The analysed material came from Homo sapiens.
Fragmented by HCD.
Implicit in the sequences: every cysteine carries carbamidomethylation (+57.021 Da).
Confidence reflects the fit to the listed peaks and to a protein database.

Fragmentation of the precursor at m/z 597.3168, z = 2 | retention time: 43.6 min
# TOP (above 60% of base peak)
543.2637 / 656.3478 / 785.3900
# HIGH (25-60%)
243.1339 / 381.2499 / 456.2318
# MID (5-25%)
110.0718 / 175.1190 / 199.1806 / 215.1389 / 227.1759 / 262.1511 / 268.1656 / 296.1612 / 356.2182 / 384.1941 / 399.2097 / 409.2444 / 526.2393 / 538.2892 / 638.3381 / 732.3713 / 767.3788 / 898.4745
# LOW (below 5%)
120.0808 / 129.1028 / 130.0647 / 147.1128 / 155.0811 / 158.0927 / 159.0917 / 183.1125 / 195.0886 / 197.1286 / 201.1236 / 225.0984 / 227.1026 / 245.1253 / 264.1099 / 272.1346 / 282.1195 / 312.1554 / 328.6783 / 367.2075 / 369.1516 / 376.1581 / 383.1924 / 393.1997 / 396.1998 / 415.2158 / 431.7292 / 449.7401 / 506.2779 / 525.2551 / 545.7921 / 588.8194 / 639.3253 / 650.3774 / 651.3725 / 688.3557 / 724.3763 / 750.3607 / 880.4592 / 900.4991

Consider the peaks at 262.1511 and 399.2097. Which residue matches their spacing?
The match is histidine (H): gap 137.0586, residue mass 137.0589.

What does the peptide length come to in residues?
11 residues.

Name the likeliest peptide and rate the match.
* (pyro)-QALLEISGHSR (99%)

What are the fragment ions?
543.2637 = y5; 656.3478 = y6; 785.3900 = y7; 243.1339 = int(LE); 456.2318 = y4; 381.2499 = a4; 409.2444 = b4; 296.1612 = b3; 767.3788 = y7-18; 898.4745 = y8; 175.1190 = y1; 262.1511 = y2; 356.2182 = int(LLE); 538.2892 = b5; 384.1941 = y7-18(2+); 215.1389 = int(LE-28); 110.0718 = imm. H; 268.1656 = a3; 199.1806 = int(LL-28); 526.2393 = y5-17; 399.2097 = y3; 638.3381 = y6-18; 227.1759 = int(LL); 525.2551 = y5-18; 639.3253 = y6-17; 449.7401 = y8(2+); 328.6783 = y6(2+); 506.2779 = y9(2+); 282.1195 = int(SGH); 393.1997 = y7(2+); 201.1236 = int(IS); 195.0886 = int(GH); 264.1099 = int(SGH-18); 880.4592 = y8-18; 272.1346 = y5(2+); 158.0927 = y1-17; 651.3725 = b6; 155.0811 = a2; 183.1125 = int(IS-18); 369.1516 = int(SGHS); 245.1253 = y2-17; 225.0984 = int(HS)

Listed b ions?
b3, b4, b5 and b6.

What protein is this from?
MTOR-associated protein MEAK7 (MEAK7, Q6P9B6), residues 434 to 444.

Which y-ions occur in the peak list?
y1, y2, y3, y4, y5, y6, y7, y8 and y9.